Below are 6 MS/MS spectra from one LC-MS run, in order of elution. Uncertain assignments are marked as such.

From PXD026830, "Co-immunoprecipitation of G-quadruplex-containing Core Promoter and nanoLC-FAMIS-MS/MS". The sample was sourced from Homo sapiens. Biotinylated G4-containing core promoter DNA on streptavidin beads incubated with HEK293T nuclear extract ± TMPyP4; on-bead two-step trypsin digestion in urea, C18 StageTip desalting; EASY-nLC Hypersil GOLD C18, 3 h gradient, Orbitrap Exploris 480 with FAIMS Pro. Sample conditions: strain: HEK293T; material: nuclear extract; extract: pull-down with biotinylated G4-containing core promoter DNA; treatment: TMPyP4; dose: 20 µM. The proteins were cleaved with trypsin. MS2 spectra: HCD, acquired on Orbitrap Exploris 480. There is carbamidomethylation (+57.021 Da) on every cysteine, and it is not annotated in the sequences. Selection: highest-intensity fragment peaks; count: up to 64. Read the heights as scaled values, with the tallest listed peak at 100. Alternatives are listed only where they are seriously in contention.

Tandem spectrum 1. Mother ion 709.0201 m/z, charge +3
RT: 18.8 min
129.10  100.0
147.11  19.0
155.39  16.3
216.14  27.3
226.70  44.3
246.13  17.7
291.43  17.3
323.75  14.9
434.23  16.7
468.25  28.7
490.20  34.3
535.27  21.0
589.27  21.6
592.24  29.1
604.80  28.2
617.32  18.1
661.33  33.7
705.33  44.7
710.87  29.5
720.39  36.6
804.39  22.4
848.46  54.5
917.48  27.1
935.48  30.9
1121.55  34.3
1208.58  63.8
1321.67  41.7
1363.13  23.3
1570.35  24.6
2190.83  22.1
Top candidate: SKDTCIVISGESGAGKTEASK, probability 99%
PTMs: only the fixed ones
Protein's organism: Homo sapiens
Order not fixed by the main ion series: S1-K2, D3-C5, G10-E11, G13-A14, G15-K16, E18-S20
Peak assignments:
129.10  100.0 <y1-H2O>
147.11  19.0 <y1>
155.39  16.3 <unassigned>
216.14  27.3 <b2>
226.70  44.3 <unassigned>
246.13  17.7 <unassigned>
291.43  17.3 <unassigned>
323.75  14.9 <unassigned>
434.23  16.7 <y4>
468.25  28.7 <y10++>
490.20  34.3 <int(DTCI)>
535.27  21.0 <y5>
589.27  21.6 <unassigned>
592.24  29.1 <b5>
604.80  28.2 <y13++>
617.32  18.1 <unassigned>
661.33  33.7 <y14++>
705.33  44.7 <b6>
710.87  29.5 <y15++>
720.39  36.6 <y7>
804.39  22.4 <b7>
848.46  54.5 <y9>
917.48  27.1 <b8>
935.48  30.9 <y10>
1121.55  34.3 <y12>
1208.58  63.8 <y13>
1321.67  41.7 <y14>
1363.13  23.3 <unassigned>
1570.35  24.6 <unassigned>
2190.83  22.1 <unassigned>

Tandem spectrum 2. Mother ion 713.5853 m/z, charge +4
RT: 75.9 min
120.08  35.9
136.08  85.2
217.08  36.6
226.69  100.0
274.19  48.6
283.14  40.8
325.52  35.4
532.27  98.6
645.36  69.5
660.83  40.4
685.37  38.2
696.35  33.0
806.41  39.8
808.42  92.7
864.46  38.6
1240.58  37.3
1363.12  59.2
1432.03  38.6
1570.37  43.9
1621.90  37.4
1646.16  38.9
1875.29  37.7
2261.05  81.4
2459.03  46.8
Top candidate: KM(+15.99)YSEDKPLSSESLSESEYIEEVR, probability 60%; else none of these, probability 40%
Peak assignments:
120.08  35.9 <unassigned>
136.08  85.2 <Y immonium>
217.08  36.6 <unassigned>
226.69  100.0 <unassigned>
274.19  48.6 <y2>
283.14  40.8 <unassigned>
325.52  35.4 <unassigned>
532.27  98.6 <y4>
645.36  69.5 <y5>
660.83  40.4 <unassigned>
685.37  38.2 <unassigned>
696.35  33.0 <unassigned>
806.41  39.8 <unassigned>
808.42  92.7 <y6>
864.46  38.6 <unassigned>
1240.58  37.3 <y10>
1363.12  59.2 <unassigned>
1432.03  38.6 <unassigned>
1570.37  43.9 <unassigned>
1621.90  37.4 <unassigned>
1646.16  38.9 <unassigned>
1875.29  37.7 <unassigned>
2261.05  81.4 <unassigned>
2459.03  46.8 <unassigned>

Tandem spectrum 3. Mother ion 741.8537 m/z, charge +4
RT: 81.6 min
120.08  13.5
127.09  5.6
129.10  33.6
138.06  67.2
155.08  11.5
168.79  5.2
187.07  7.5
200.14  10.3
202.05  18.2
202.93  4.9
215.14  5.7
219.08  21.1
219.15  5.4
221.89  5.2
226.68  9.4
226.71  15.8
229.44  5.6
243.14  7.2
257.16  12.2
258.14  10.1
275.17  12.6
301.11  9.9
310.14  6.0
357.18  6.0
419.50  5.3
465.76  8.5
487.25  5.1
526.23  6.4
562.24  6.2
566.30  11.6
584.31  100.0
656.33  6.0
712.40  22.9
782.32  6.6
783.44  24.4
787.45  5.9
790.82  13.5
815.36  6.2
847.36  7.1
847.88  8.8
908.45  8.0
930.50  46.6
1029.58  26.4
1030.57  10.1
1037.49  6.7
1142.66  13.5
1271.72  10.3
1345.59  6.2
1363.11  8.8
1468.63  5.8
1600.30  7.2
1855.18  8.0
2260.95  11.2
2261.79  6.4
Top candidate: AM(+15.99)EEM(+15.99)NGKDLEGENIEIVFAKPPDQK, probability 90%
PTMs: oxidation on M2 and oxidation on M5
Protein's organism: Homo sapiens
Order not fixed by the main ion series: A1-M2, E3-N14, P23-D24, Q25-K26
Peak assignments:
120.08  13.5 <F immonium>
127.09  5.6 <unassigned>
129.10  33.6 <y1-H2O>
138.06  67.2 <unassigned>
155.08  11.5 <b2-CH4SO>
168.79  5.2 <unassigned>
187.07  7.5 <int(EG)>
200.14  10.3 <int(AK)>
202.05  18.2 <unassigned>
202.93  4.9 <unassigned>
215.14  5.7 <int(LE-CO)>
219.08  21.1 <b2>
219.15  5.4 <unassigned>
221.89  5.2 <unassigned>
226.68  9.4 <unassigned>
226.71  15.8 <unassigned>
229.44  5.6 <unassigned>
243.14  7.2 <int(LE)>
257.16  12.2 <y2-H2O>
258.14  10.1 <y2-NH3>
275.17  12.6 <y2>
301.11  9.9 <int(GEN)>
310.14  6.0 <int(PPD)>
357.18  6.0 <int(ENI)>
419.50  5.3 <unassigned>
465.76  8.5 <y8++>
487.25  5.1 <y4>
526.23  6.4 <unassigned>
562.24  6.2 <unassigned>
566.30  11.6 <y5-H2O>
584.31  100.0 <y5>
656.33  6.0 <unassigned>
712.40  22.9 <y6>
782.32  6.6 <unassigned>
783.44  24.4 <y7>
787.45  5.9 <unassigned>
790.82  13.5 <b14++>
815.36  6.2 <unassigned>
847.36  7.1 <b15++>
847.88  8.8 <unassigned>
908.45  8.0 <unassigned>
930.50  46.6 <y8>
1029.58  26.4 <y9>
1030.57  10.1 <unassigned>
1037.49  6.7 <unassigned>
1142.66  13.5 <y10>
1271.72  10.3 <y11>
1345.59  6.2 <unassigned>
1363.11  8.8 <unassigned>
1468.63  5.8 <unassigned>
1600.30  7.2 <unassigned>
1855.18  8.0 <unassigned>
2260.95  11.2 <unassigned>
2261.79  6.4 <unassigned>

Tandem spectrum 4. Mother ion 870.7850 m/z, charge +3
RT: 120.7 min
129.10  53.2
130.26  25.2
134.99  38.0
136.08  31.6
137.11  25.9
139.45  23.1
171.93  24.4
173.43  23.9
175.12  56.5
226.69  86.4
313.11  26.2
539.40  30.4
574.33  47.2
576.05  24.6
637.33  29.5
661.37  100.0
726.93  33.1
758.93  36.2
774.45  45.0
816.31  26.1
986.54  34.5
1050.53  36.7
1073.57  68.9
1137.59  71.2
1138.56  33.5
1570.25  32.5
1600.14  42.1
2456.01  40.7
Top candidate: KLAILAEQYDQSISEM(+15.99)LSSQALR, probability 90%
PTMs: oxidation on M16
Protein's organism: Homo sapiens
Order not fixed by the main ion series: K1-L5, A6-Q11, S12-S14, E15-M16, S19-L22
Peak assignments:
129.10  53.2 <unassigned>
130.26  25.2 <unassigned>
134.99  38.0 <unassigned>
136.08  31.6 <Y immonium>
137.11  25.9 <unassigned>
139.45  23.1 <unassigned>
171.93  24.4 <unassigned>
173.43  23.9 <unassigned>
175.12  56.5 <y1>
226.69  86.4 <unassigned>
313.11  26.2 <unassigned>
539.40  30.4 <b5>
574.33  47.2 <y5>
576.05  24.6 <unassigned>
637.33  29.5 <b11++>
661.37  100.0 <y6>
726.93  33.1 <unassigned>
758.93  36.2 <unassigned>
774.45  45.0 <y7>
816.31  26.1 <unassigned>
986.54  34.5 <unassigned>
1050.53  36.7 <y9>
1073.57  68.9 <y10-CH4SO>
1137.59  71.2 <unassigned>
1138.56  33.5 <unassigned>
1570.25  32.5 <unassigned>
1600.14  42.1 <unassigned>
2456.01  40.7 <unassigned>

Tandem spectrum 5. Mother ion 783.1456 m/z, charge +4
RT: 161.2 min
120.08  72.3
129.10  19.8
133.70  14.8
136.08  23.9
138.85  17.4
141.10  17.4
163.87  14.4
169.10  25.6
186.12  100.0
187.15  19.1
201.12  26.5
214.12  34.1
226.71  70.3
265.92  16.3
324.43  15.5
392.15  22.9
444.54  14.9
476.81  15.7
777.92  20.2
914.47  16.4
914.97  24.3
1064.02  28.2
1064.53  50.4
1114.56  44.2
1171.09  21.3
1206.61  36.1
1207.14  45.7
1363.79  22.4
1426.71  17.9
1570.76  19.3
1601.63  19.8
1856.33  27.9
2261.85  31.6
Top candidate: NVEDFLALTGIESADKLLYTDRYPEEK, probability 90%
PTMs: none
Protein's organism: Homo sapiens
Order not fixed by the main ion series: N1-V2, E3-L6, G10-E12, S13-D15, L17-K27
Peak assignments:
120.08  72.3 <F immonium>
129.10  19.8 <y1-H2O>
133.70  14.8 <unassigned>
136.08  23.9 <Y immonium>
138.85  17.4 <unassigned>
141.10  17.4 <unassigned>
163.87  14.4 <unassigned>
169.10  25.6 <unassigned>
186.12  100.0 <a2>
187.15  19.1 <unassigned>
201.12  26.5 <unassigned>
214.12  34.1 <b2>
226.71  70.3 <unassigned>
265.92  16.3 <unassigned>
324.43  15.5 <unassigned>
392.15  22.9 <int(EDF)>
444.54  14.9 <unassigned>
476.81  15.7 <unassigned>
777.92  20.2 <y12++>
914.47  16.4 <y15++>
914.97  24.3 <y15++ isotope>
1064.02  28.2 <y18++>
1064.53  50.4 <y18++ isotope>
1114.56  44.2 <y19++>
1171.09  21.3 <y20++>
1206.61  36.1 <y21++>
1207.14  45.7 <unassigned>
1363.79  22.4 <unassigned>
1426.71  17.9 <y11>
1570.76  19.3 <unassigned>
1601.63  19.8 <unassigned>
1856.33  27.9 <unassigned>
2261.85  31.6 <unassigned>

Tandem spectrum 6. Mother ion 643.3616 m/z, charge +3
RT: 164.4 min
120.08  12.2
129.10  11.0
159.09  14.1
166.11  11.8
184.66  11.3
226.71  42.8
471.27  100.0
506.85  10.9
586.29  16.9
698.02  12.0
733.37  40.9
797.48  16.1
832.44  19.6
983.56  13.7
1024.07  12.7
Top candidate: LKIDVIDWLVFDPAQR, probability 90%
PTMs: none
Protein's organism: Homo sapiens
Order not fixed by the main ion series: L1-D7, L9-V10, P13-R16
Peak assignments:
120.08  12.2 <F immonium>
129.10  11.0 <unassigned>
159.09  14.1 <W immonium>
166.11  11.8 <unassigned>
184.66  11.3 <unassigned>
226.71  42.8 <unassigned>
471.27  100.0 <y4>
506.85  10.9 <unassigned>
586.29  16.9 <y5>
698.02  12.0 <unassigned>
733.37  40.9 <y6>
797.48  16.1 <b7>
832.44  19.6 <unassigned>
983.56  13.7 <b8>
1024.07  12.7 <unassigned>